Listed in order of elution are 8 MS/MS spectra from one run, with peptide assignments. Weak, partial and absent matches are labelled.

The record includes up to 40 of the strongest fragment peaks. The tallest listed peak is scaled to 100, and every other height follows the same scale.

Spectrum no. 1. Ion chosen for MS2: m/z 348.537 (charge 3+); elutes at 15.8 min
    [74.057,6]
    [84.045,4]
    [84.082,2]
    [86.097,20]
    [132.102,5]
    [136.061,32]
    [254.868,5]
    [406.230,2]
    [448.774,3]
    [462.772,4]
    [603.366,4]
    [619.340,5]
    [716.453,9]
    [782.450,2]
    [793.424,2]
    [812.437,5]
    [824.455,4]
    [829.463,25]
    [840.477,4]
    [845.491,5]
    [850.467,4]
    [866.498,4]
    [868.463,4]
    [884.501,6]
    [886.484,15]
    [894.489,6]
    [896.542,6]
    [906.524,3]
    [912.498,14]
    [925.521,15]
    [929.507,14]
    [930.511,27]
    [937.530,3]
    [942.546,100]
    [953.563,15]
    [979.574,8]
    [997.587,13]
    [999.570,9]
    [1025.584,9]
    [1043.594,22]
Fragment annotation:
942.546	y8
1043.594	p
86.097	imm L/I
925.521	y8-NH3
912.498	b8
716.453	y6
884.501	a8
894.489	b8-H2O
845.491	y7
132.102	y1
462.772	y8-H2O++
84.045	imm E-H2O
84.082	imm K-NH3
Peptide: TPERRKGSL - 98%

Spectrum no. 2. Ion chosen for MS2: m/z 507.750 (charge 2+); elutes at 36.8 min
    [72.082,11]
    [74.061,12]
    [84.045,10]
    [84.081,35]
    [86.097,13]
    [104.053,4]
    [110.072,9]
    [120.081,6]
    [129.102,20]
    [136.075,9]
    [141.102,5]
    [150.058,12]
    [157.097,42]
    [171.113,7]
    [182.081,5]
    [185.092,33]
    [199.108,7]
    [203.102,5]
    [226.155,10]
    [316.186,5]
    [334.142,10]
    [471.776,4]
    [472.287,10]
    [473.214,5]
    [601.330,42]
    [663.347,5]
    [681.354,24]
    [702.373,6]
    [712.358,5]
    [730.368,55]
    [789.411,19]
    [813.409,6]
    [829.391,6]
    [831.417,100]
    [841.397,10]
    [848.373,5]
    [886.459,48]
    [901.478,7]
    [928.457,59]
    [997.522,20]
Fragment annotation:
84.081	imm K-NH3
681.354	b7
150.058	y1
334.142	y3
84.045	imm E-H2O
829.391	y8-NH3
663.347	b7-H2O
141.102	a2
104.053	imm M
Peptide: APKPEASPSM - 60%
Further peaks fit a co-eluting peptide: SPTEERPTV, charge 2, m/z 508.26; its peaks: b2 185.092, y3 316.186, y4 472.287, y5 601.330, y6 730.368, y7 831.417

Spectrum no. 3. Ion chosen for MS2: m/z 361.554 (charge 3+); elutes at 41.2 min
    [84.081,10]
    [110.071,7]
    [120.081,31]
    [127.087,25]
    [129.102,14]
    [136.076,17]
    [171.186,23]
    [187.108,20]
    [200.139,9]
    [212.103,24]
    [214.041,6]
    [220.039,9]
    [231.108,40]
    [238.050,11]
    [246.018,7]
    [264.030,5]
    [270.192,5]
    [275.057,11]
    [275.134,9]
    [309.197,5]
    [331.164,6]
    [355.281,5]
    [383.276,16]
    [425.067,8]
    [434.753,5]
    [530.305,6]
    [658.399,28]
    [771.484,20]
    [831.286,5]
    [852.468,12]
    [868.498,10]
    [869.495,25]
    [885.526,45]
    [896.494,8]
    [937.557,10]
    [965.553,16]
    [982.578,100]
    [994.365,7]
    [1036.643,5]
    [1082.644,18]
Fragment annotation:
120.081	imm F
127.087	b2-NH3++
1082.644	p
383.276	b3
84.081	imm K-NH3
110.071	imm H
355.281	a3
309.197	b5++
270.192	b2
Peptide: RLIPHAKTF - 90%

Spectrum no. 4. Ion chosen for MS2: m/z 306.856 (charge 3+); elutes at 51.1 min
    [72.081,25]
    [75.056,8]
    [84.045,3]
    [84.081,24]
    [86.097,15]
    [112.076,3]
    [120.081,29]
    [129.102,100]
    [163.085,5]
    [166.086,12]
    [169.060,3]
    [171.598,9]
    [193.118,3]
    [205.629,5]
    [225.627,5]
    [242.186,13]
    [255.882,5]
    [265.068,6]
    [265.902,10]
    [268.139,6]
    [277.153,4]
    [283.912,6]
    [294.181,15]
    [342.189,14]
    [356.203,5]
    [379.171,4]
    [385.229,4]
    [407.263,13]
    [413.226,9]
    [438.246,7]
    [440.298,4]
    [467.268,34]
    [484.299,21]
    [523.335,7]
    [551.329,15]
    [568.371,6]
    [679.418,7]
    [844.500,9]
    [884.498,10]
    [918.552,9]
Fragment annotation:
120.081	imm F
72.081	imm V
84.081	imm K-NH3
86.097	imm L/I
294.181	y2
342.189	b3
407.263	y3
166.086	y1
844.500	y7-NH3
918.552	p
171.598	b3++
413.226	b4
356.203	QRA internal
163.085	b3-NH3++
440.298	RAVL internal
385.229	a4
277.153	y2-NH3
169.060	b2-NH3
84.045	imm Q-NH3
Peptide: GQRAVLKF - 99%

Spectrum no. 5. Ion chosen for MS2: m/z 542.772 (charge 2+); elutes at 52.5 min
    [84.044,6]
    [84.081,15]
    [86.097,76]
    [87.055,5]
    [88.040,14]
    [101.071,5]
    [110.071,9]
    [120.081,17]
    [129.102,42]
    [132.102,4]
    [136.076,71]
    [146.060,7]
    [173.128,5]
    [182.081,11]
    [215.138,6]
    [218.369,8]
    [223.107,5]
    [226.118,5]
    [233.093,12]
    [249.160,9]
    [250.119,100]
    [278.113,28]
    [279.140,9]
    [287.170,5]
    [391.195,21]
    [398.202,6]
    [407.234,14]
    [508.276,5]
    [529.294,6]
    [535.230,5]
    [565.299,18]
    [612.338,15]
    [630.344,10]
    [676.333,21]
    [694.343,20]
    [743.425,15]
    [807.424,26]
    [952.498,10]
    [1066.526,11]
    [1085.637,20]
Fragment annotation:
250.119	a2
86.097	imm L/I
136.076	imm Y
278.113	b2
807.424	y7
391.195	b3
676.333	y6-H2O
694.343	y6
565.299	y5
743.425	y7-CH4SO
84.081	imm K-NH3
407.234	y3
630.344	y6-CH4SO
279.140	y2
84.044	imm E-H2O
215.138	y2-CH4SO
287.170	GTK internal
87.055	a1
508.276	y4
132.102	y1
Peptide: NYIEGTKM(+15.99)L - 99%

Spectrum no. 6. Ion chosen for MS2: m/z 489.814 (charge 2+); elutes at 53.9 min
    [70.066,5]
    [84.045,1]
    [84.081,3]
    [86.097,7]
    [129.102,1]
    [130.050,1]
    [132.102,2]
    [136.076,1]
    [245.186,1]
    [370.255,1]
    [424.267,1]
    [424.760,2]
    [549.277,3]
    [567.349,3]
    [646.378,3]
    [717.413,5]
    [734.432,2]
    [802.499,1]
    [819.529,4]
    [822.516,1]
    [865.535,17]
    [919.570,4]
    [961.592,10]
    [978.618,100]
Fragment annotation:
978.618	p
86.097	imm L/I
717.413	b7-NH3
70.066	imm P
646.378	b6-NH3
567.349	y6
132.102	y1
734.432	b7
822.516	y8
245.186	y2
424.267	b8++
Peptide: RVRPPGALL - 98%

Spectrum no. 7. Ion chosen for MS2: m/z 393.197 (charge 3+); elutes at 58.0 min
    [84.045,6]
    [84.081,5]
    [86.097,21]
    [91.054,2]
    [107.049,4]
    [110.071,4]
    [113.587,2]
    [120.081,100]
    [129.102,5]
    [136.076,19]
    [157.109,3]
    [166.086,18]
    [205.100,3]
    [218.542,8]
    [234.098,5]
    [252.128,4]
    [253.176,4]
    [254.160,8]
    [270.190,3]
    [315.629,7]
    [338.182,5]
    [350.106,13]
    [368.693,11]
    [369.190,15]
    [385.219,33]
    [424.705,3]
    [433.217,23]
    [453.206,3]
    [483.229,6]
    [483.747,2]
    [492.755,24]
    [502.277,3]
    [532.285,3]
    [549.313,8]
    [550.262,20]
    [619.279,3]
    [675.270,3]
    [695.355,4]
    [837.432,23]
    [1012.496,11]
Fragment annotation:
120.081	imm F
433.217	b7++
166.086	y1
369.190	b3
368.693	b6++
1012.496	b8
254.160	b2
483.229	b4
84.045	imm E-H2O
695.355	y5
424.705	b7-NH3++
Peptide: RPDNPREFF - 99%

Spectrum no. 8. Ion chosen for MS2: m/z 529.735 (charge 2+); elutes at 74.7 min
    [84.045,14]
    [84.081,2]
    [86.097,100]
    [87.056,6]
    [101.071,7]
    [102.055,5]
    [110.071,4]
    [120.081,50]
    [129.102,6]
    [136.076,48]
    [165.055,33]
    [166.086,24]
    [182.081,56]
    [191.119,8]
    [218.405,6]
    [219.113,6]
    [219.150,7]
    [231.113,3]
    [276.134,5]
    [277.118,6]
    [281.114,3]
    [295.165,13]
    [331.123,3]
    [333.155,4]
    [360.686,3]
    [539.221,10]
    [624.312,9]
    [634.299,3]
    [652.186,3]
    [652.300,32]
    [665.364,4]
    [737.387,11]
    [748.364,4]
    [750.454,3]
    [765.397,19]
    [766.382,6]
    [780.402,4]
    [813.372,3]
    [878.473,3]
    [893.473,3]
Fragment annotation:
120.081	imm F
166.086	y1
84.045	imm E-H2O
191.119	a2
101.071	imm Q
87.056	imm N
277.118	y2-NH3
219.113	b2
276.134	y2-H2O
102.055	imm E
333.155	b3
Peptide: AFNVM(+15.99)GEQF - 90%

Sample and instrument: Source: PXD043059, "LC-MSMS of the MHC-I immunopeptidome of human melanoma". Material from Homo sapiens was analysed. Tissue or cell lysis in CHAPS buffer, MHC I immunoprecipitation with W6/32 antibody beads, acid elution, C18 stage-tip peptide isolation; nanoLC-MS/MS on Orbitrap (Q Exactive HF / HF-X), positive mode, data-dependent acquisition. Recorded for this sample: extract: MHC class I immunoprecipitated peptides. The peptides under study were measured in the absence of a protease digestion step.